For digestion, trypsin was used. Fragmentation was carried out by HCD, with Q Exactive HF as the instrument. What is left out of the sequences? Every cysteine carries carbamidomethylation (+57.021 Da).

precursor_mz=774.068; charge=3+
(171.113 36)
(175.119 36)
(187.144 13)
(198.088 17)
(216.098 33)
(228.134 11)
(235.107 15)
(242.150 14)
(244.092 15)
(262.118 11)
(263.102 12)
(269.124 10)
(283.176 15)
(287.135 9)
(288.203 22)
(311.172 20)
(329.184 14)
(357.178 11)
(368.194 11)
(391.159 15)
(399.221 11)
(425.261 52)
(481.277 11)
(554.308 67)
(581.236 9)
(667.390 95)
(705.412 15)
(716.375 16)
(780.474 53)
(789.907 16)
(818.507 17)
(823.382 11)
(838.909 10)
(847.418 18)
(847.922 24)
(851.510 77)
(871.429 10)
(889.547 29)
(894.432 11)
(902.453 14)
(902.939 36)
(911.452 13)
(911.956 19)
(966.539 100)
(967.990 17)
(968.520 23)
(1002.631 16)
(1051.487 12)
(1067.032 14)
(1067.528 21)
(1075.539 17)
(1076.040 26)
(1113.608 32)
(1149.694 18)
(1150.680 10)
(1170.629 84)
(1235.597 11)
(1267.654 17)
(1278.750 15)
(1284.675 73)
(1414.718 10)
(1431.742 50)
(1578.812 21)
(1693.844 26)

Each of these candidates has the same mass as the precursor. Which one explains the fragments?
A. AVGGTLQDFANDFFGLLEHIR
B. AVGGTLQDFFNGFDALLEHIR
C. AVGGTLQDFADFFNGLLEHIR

B: AVGGTLQDFFNGFDALLEHIR. Tally of matched b and y ions: 17 for A, 22 for B and 17 for C.

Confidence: 99%
Fragment assignments: 175.119 = y1, 288.203 = y2, 425.261 = y3, 554.308 = y4, 667.390 = y5, 780.474 = y6, 851.510 = y7, 966.539 = y8, 1113.608 = y9, 1170.629 = y10, 1284.675 = y11, 1431.742 = y12, 716.375 = y12++, 1578.812 = y13, 789.907 = y13++, 1693.844 = y14, 847.418 = y14++, 911.452 = y15++, 967.990 = y16++, 1075.539 = y19++, 171.113 = b2, 228.134 = b3, 1267.654 = y11-NH3, 1414.718 = y12-NH3, 838.909 = y14-NH3++, 902.453 = y15-H2O++, 902.939 = y15-NH3++, 1067.032 = y19-NH3++, 368.194 = b5-H2O, 481.277 = b6-H2O, 871.429 = b9-H2O, 198.088 = int(GGT-H2O), 216.098 = int(GGT), 235.107 = int(DF-CO), 242.150 = int(LQ), 244.092 = int(QD), 262.118 = int(FN), 263.102 = int(DF), 329.184 = int(GGTL), 357.178 = int(LQD), 391.159 = int(QDF), 847.922 = y14++ isotope, 911.956 = y15++ isotope, 1067.528 = y19-NH3++ isotope, 1076.040 = y19++ isotope